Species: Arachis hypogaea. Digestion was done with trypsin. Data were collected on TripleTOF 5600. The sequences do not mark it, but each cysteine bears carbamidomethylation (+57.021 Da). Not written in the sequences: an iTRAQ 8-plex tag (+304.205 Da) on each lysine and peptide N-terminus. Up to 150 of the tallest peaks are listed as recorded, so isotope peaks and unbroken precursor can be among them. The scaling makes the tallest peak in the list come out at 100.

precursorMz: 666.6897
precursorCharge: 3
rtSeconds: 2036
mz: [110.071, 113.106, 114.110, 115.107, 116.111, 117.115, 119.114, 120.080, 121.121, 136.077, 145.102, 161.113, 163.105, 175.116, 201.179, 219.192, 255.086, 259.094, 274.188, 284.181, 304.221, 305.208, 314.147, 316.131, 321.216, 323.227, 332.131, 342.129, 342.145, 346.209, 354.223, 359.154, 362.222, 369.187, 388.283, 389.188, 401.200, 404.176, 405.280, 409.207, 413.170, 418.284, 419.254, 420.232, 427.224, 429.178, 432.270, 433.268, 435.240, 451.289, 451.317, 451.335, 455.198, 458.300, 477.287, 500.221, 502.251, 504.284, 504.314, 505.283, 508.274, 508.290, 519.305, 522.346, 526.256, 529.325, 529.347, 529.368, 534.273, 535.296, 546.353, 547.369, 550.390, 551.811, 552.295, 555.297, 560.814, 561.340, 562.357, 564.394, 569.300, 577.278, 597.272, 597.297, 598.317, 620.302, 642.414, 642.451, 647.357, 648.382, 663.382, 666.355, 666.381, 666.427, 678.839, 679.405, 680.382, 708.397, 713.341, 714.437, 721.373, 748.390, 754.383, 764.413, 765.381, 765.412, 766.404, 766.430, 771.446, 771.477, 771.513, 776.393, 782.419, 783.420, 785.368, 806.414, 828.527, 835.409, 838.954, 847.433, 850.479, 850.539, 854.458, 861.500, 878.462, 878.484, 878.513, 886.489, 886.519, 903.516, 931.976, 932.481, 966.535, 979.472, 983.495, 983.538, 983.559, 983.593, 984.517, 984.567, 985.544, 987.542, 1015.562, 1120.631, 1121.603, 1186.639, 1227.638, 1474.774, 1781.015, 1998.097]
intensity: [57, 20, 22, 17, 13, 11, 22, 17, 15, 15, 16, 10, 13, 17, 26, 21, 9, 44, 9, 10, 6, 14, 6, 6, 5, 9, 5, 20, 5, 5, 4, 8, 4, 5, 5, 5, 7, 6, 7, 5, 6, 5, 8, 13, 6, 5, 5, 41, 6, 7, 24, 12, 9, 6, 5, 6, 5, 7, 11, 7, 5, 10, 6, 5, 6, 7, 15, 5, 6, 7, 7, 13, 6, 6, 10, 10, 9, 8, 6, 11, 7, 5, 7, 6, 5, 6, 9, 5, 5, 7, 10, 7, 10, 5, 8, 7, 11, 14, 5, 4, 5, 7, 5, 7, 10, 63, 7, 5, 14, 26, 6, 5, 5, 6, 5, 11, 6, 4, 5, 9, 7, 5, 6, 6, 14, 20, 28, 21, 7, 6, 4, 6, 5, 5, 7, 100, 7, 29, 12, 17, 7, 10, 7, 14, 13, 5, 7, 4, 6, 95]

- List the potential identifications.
  QAGFGIHPDEIAAIVR - almost certain, 99%

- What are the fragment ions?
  {"1998.10": "parent", "765.41": "b5", "110.07": "H immonium", "433.27": "b1", "878.51": "b6", "771.48": "y7", "114.11": "reporter", "119.11": "reporter", "886.49": "y8", "113.11": "reporter", "342.13": "int. PDE", "115.11": "reporter", "175.12": "y1", "529.35": "y5", "121.12": "reporter", "1120.63": "y10", "708.40": "b4", "116.11": "reporter", "806.41": "b13²⁺", "117.12": "reporter", "504.31": "b2", "508.29": "b7²⁺", "552.30": "y10-NH3²⁺", "274.19": "y2", "560.81": "y10²⁺", "561.34": "b3", "678.84": "b10²⁺", "405.28": "a1", "1227.64": "b9", "983.56": "y9", "1015.56": "b7", "748.39": "b5-NH3", "551.81": "y10-H2O²⁺", "458.30": "y4", "783.42": "y15²⁺", "435.24": "y8-NH3²⁺", "854.46": "b14-NH3²⁺", "966.54": "y9-NH3"}

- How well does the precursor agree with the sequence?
  Theoretical m/z = 666.7073, thus error = -26.4 ppm.

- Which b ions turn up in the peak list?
  b1, b2, b3, b4, b5, b6, b7, b9, b10 and b13.

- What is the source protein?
  Calcium-transporting ATPase (Ahy_B06g080286, A0A444YHK9), residues 341 to 356; number of other genes with the same peptide: 1.